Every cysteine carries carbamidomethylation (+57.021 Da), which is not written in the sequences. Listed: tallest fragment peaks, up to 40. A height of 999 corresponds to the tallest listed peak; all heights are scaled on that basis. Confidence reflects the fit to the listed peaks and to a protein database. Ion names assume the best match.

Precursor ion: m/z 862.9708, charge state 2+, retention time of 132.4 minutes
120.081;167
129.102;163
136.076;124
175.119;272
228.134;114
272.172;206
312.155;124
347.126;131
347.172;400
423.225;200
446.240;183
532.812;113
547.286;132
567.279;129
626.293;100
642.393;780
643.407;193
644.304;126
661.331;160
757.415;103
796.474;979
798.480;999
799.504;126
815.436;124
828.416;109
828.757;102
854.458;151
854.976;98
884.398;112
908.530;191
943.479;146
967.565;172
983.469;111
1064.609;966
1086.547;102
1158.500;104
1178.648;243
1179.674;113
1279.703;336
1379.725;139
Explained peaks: 1064.609 y9 | 642.393 y5 | 347.172 b3 | 1279.703 y11 | 1178.648 y10 | 423.225 int PPID | 446.240 b4 | 967.565 y8 | 120.081 immonium F | 129.102 y1-H2O | 661.331 b6 | 854.458 precursor-NH3(2+) | 547.286 b5 | 644.304 b6-NH3 | 228.134 int QV | 532.812 y9(2+) | 757.415 y6
Plausible peptides:
#1 FAQVTNPPIDPLREK (near certain, 99%)
Formula: C78H125N21O23; Monoisotopic mass: 1723.9257 Da; Precursor mass error: +0.8 ppm; Bonds covered: 7 of 14; Observed mass: 1723.927 Da; Stretches of unproven order: F1-Q3, P8-I9, P11-K15

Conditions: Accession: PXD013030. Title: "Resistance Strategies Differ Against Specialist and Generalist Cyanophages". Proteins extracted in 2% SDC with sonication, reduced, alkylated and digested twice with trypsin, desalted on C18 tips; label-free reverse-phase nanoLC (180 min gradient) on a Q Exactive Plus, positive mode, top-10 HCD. Sample details: organism: Synechococcus; treatment: uninfected. Enzyme: trypsin. These are HCD spectra.